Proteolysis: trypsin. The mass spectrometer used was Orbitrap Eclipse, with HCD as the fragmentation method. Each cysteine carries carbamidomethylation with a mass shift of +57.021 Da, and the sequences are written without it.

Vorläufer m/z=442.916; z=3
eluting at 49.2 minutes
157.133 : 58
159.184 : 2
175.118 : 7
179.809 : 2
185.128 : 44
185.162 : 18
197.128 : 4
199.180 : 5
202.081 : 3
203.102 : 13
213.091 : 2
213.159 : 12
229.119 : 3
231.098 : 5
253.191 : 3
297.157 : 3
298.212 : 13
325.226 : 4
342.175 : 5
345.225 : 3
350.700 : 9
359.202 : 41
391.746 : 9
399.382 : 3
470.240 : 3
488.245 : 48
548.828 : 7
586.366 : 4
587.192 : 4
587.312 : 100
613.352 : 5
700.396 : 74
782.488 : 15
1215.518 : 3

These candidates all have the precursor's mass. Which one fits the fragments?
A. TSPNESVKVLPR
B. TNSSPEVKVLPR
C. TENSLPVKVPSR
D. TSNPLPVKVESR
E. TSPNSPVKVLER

Best fit: C
Matched b and y ions by option: 2 for A, 2 for B, 8 for C, 2 for D and 2 for E.

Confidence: 0.99
Peak annotations:
175.118,y1
203.102,a2
213.091,b2-H2O
231.098,b2
325.226,internal-PVK
342.175,y3-NH3
359.202,y3
391.746,y7^2
548.828,y10^2
586.366,y5
613.352,y11^2
782.488,y7
Probably mixed in: ALIVEPSR/2 at m/z 442.76, with b2 185.128, b3 298.212, y4 488.245, y5 587.312, y6 700.396